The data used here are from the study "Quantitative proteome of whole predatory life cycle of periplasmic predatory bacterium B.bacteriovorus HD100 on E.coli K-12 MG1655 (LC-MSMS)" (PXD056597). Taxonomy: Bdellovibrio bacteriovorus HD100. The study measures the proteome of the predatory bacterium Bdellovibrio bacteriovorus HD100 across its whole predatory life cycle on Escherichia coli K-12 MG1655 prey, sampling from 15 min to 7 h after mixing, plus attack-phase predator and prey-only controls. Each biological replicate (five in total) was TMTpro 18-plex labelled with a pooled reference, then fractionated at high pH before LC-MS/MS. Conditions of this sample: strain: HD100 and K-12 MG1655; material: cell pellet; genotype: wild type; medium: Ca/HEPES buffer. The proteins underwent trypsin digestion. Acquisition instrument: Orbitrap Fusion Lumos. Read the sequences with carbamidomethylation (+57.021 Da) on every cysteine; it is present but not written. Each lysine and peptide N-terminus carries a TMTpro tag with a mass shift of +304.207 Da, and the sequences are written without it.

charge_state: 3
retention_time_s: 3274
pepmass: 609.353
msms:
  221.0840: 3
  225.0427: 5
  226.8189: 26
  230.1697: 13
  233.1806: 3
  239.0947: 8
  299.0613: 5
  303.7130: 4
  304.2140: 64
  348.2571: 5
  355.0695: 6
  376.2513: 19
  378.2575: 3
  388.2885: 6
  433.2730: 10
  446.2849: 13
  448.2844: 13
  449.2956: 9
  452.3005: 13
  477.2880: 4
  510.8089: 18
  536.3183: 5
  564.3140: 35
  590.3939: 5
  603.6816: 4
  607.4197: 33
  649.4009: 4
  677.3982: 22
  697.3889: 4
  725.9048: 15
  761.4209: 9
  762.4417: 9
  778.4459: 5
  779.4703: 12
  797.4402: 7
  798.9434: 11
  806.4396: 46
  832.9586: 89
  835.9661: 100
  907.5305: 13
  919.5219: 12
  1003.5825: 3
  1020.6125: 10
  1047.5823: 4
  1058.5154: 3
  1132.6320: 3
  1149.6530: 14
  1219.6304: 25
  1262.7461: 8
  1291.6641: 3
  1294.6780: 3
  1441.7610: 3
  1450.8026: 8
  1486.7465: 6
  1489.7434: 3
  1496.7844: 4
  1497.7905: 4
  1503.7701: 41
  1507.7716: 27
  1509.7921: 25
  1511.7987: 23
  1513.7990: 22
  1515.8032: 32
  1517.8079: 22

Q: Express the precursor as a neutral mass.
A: Subtract 1.00728 from the m/z and multiply the result by 3: 1825.037 Da.

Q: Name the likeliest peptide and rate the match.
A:
1. AGMIEIQGDKR	99%

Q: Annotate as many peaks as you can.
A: y2^2 at 304.2140, b5 at 806.4396, b3 at 564.3140, y2 at 607.4197, b9 at 1219.6304, b4 at 677.3982, b1 at 376.2513, y6^2 at 510.8089, y10^2 at 725.9048, y7 at 1149.6530, y5 at 907.5305, y4 at 779.4703, b6 at 919.5219, b2 at 433.2730, y6 at 1020.6125, y4-17 at 762.4417, y10 at 1450.8026, y8 at 1262.7461, a3 at 536.3183, a1 at 348.2571, a5 at 778.4459, y2-17 at 590.3939, a4 at 649.4009, precursor-17^3 at 603.6816, b7 at 1047.5823, y9^2 at 697.3889, y6-17 at 1003.5825, y7-17 at 1132.6320

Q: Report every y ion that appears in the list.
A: y2, y4, y5, y6, y7, y8, y9 and y10.

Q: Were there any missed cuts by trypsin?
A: Cleavage did not occur after K10; the total is 1.

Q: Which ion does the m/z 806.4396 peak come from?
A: The signal at m/z 806.4396 corresponds to b5, namely the first 5 residues (AGMIE), charge 1+.